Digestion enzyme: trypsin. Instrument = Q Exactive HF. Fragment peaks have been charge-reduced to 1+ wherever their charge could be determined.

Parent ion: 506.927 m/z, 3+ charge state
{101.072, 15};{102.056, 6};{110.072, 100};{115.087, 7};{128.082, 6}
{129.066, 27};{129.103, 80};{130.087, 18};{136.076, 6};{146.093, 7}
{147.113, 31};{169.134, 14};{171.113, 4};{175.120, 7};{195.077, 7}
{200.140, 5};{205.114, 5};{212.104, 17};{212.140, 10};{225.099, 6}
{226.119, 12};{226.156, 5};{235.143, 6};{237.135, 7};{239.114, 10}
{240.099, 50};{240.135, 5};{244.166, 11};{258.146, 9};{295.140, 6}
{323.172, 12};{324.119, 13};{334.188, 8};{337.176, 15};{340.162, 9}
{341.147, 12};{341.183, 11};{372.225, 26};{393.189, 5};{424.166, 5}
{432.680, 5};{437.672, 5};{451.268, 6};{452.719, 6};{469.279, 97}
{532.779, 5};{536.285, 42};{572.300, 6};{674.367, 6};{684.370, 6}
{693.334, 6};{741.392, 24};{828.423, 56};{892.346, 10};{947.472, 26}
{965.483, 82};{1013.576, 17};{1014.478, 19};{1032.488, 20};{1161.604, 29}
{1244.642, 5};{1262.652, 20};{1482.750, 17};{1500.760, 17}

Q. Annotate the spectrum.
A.
  147.113 y(1) +K
  372.225 y(3) +PQ
  469.279 y(4) +P
  235.143 y(4)++
  684.370 y(6) +SQ
  741.392 y(7) +G
  828.423 y(8) +S
  965.483 y(9) +H
  532.779 y(10)++ +V
  1161.604 y(11) +P
  1262.652 y(12) +T
  129.103 y(1)-H2O
  130.087 y(1)-NH3
  258.146 y(2)-NH3
  451.268 y(4)-H2O
  947.472 y(9)-H2O
  572.300 y(11)-H2O++
  1244.642 y(12)-H2O
  239.114 b(2)-H2O
  240.099 b(2)-NH3
  340.162 b(3)-H2O
  341.147 b(3)-NH3
  536.285 b(5)-H2O
  337.176 b(6)-H2O++
  452.719 b(9)-H2O++
  1032.488 b(10)-H2O
  101.072 a(1)
  225.099 int HS
  226.119 int QP
  237.135 int VH
  323.172 int QPP
  334.188 int PVH
  110.072 H immonium

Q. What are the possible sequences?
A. QQTPVHSGSQPPQK 99%

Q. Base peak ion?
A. The annotation at m/z 110.072 is H immonium, which stands for the immonium ion of histidine.

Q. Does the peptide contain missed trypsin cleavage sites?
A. It has none.

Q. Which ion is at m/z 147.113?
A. Identity of m/z 147.113: y(1) - the last residue (K), charge 1+.

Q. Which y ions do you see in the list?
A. y1, y3, y4, y6, y7, y8, y9, y10, y11 and y12.